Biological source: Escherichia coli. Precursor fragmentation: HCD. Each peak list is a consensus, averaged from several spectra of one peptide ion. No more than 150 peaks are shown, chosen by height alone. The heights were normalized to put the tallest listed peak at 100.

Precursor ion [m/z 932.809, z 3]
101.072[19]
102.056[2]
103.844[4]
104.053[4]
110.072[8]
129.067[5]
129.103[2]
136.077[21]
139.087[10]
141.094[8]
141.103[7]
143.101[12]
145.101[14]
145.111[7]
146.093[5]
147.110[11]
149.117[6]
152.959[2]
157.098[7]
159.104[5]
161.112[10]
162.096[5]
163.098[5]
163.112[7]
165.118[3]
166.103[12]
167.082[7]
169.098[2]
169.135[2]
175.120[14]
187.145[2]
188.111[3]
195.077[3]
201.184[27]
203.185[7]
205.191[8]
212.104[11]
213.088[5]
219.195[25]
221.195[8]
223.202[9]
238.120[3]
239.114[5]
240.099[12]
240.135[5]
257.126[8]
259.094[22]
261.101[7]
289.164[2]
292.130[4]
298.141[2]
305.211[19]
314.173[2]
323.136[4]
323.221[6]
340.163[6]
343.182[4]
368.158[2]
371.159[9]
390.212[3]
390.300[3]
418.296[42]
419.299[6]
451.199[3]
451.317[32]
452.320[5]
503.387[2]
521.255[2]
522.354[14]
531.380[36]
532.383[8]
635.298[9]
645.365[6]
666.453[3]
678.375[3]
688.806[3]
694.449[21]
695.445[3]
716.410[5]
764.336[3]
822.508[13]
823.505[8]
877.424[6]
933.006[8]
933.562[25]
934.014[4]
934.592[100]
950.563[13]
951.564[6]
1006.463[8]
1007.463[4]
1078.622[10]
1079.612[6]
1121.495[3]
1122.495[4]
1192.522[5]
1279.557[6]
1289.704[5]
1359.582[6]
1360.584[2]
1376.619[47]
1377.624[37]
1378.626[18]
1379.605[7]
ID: (+304.21)-ILYQQQQTLPSADELENMTNR (secure, 99%)
Modified residues: an iTRAQ 8-plex tag on the N-terminus
Molecular formula: C112[13C]7H194N33[15N]O41S
Calculated mass: 2795.4067 Da
Explained intensity: 44%
Protein match: Mechanosensitive channel MscK (mscK, P77338)
Protein's organism: Escherichia coli
Assigned peaks:
| m/z | ion |
|---|---|
| 101.072 | Q immonium |
| 102.056 | E immonium |
| 104.053 | M immonium |
| 136.077 | Y immonium |
| 175.120 | y1 |
| 289.164 | y2 |
| 305.211 | intact tag |
| 371.159 | internal PSAD |
| 390.212 | y3 |
| 390.300 | a1 |
| 418.296 | b1 |
| 419.299 | b1 isotope |
| 503.387 | a2 |
| 521.255 | y4 |
| 531.380 | b2 |
| 532.383 | b2 isotope |
| 635.298 | y5 |
| 666.453 | a3 |
| 688.806 | y12++ |
| 694.449 | b3 |
| 695.445 | b3 isotope |
| 764.336 | y6 |
| 822.508 | b4 |
| 823.505 | b4 isotope |
| 877.424 | y7 |
| 950.563 | b5 |
| 951.564 | b5 isotope |
| 1006.463 | y8 |
| 1007.463 | y8 isotope |
| 1078.622 | b6 |
| 1079.612 | b6 isotope |
| 1121.495 | y9 |
| 1122.495 | y9 isotope |
| 1192.522 | y10 |
| 1279.557 | y11 |
| 1289.704 | b8-H2O |
| 1359.582 | y12-NH3 |
| 1360.584 | y12-NH3 isotope |
| 1376.619 | y12 |
| 1377.624 | y12 isotope |
| 1378.626 | y12 2nd isotope |